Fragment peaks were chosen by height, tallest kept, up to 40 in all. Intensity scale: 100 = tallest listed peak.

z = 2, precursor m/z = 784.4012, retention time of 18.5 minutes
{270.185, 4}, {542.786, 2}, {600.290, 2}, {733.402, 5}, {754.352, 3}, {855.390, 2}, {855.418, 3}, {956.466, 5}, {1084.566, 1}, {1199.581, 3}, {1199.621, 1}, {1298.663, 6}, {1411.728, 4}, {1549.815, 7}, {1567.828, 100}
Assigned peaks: b2 (270.185), y10++ (542.786), y11++ (600.290), y7 (754.352), y8 (855.390), y9 (956.466), y10 (1084.566), y11 (1199.581), y12 (1298.663), y13 (1411.728), precursor (1567.828)
Interpretation: [+57.0215]-VLVDKTTGSSYNAR - 40%
Measured neutral mass: 1566.788 Da

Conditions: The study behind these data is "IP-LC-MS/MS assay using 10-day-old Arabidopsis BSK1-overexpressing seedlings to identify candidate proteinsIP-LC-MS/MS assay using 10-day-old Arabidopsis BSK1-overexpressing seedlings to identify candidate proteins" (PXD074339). Sample source (organism): Arabidopsis thaliana. Conditions of this sample: material: seedlings; time: 10 days; extract: anti-GFP immunoprecipitation. The protease here was trypsin. Spectra were recorded on timsTOF Pro using CID fragmentation.